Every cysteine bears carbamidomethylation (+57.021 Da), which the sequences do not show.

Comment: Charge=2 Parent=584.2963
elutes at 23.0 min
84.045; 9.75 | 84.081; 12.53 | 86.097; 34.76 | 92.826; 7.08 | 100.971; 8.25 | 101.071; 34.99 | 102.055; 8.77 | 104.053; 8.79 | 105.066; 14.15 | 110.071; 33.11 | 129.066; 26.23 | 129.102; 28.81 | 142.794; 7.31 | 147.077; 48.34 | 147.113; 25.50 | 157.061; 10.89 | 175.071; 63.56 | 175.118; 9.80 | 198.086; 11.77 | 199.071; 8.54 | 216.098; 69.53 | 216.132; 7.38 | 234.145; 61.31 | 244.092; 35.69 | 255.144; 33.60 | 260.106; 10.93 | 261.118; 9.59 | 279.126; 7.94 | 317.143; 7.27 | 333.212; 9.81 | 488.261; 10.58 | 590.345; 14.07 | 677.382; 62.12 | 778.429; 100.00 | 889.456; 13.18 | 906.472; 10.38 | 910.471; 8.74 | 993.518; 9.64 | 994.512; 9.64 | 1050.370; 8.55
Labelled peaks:
mz,ion
147.113,y1
234.145,y2
333.212,y3
590.345,y6
677.382,y7
778.429,y8
993.518,y10
175.071,b2
129.102,y1-H2O
216.132,y2-H2O
889.456,y9-NH3
488.261,y10-H2O++
157.061,b2-H2O
244.092,b3-H2O
147.077,a2
198.086,int(SQ-H2O)
216.098,int(SQ)
317.143,int(SQT)
84.045,imm. Q-NH3
84.081,imm. K-NH3
86.097,imm. L/I
101.071,imm. Q
Possible identities:
#1 SSSQTSGSLVSK - high, 99%
Chemical formula: C46H82N14O21; Calculated mass: 1166.5779 Da; Precursor error: +0.1 ppm; Explained intensity: 75%; Bonds covered: 7 of 11; Measured neutral mass: 1166.578 Da; Order not shown by the fragments: S3-Q4, G7-L9

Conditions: The sample was obtained from Homo sapiens. Experimental condition: strain: M9-ENL1; material: cell lysate; extract: neutravidin pull-down with biotinylated micheliolide probe. Enzymatic digestion was performed using trypsin. Instrument and fragmentation method: Q Exactive Plus, HCD.